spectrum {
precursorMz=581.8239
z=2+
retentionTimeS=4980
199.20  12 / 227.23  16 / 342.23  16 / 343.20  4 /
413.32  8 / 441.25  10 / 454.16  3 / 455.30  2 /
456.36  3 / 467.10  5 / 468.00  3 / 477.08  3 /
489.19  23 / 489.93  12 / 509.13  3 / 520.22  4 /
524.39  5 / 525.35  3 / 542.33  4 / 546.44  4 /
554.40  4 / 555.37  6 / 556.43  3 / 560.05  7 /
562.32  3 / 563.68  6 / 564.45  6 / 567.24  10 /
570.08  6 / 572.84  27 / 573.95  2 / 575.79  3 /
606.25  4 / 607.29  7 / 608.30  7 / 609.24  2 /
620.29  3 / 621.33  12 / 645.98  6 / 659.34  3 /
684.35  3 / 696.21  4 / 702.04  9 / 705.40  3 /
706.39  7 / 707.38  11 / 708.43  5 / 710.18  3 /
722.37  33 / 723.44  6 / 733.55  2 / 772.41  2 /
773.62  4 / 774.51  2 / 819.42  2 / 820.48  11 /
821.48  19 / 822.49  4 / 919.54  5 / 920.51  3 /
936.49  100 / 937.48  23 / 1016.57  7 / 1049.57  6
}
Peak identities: 520.22 y4+, 621.33 y5+ +T, 722.37 y6+ +T, 821.48 y7+ +V, 936.49 y8+ +N[+0.9840], 1049.57 y9+ +L, 227.23 b2+ +IL, 342.23 b3+ +N[+0.9840], 441.25 b4+ +V, 542.33 b5+ +T, 772.41 b7+ +TE, 1016.57 b9+ +ML, 705.40 y6-NH3+, 919.54 y8-NH3+, 524.39 b5-H2O+, 199.20 a2+, 413.32 a4+, 572.84 p-H2O++, 723.44 y6+ isotope, 822.49 y7+ isotope, 920.51 y8-NH3+ isotope, 937.48 y8+ isotope
Plausible peptides:
1. ILN[+0.9840]VTTEMLK: high, 99%
PTMs: deamidation on N3 | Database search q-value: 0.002 | Organism: Homo sapiens | Order not fixed by the main ion series: M8-L9

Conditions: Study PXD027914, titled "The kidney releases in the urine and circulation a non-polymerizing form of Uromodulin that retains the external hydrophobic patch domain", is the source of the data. Source organism: Homo sapiens. Sample details: method: Orbitrap Fusion Lumos, trypsin digest, CID. Proteolysis: trypsin. Fragmentation mode: CID. Fragment masses are of low resolution, good to about 0.5 m/z.